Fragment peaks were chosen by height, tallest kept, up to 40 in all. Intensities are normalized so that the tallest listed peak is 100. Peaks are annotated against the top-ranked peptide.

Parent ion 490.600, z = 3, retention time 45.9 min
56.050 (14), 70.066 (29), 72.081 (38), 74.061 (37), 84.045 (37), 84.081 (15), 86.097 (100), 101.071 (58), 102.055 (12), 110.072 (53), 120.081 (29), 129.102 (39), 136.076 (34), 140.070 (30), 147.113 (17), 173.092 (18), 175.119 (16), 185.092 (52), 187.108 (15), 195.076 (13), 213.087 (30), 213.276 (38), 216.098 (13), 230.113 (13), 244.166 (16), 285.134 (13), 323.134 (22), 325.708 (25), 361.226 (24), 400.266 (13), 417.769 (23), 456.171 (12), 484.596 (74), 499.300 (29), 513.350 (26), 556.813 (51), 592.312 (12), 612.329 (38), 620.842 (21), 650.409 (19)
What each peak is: 147.113 y1 +K | 74.061 y1(2+) | 244.166 y2 +P | 400.266 y3 +R | 513.350 y4 +L | 650.409 y5 +H | 325.708 y5(2+) | 361.226 y6(2+) +A | 417.769 y7(2+) +L | 499.300 y8(2+) +Y | 556.813 y9(2+) +D | 620.842 y10(2+) +Q | 230.113 b2 +QT | 129.102 y1-18 | 612.329 y10-17(2+) | 213.087 b2-17 | 456.171 b4-17 | 101.071 a1 | 484.596 precursor-18(3+) | 70.066 imm P | 84.045 imm Q-17 | 84.081 imm K-17 | 86.097 imm L/I | 110.072 imm H | 136.076 imm Y
Leading candidate: QTQDYLAHLRPK, confident
Mods: none; Molecular formula: C65H104N20O19; Explained intensity: 71%; Bonds covered: 10 of 11; Species: Cryptococcus neoformans; Neutral mass: 1468.778 Da; Stretches of unproven order: Q1-T2

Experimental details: Organism(s): Cryptococcus neoformans VNI. Recorded for this sample: strain: clinical isolate 2807 (VNI); material: cytoplasmic protein extract of yeast cells; medium: minimal medium. Digestion of the proteins employed trypsin. What were the spectra measured on? Q Exactive HF.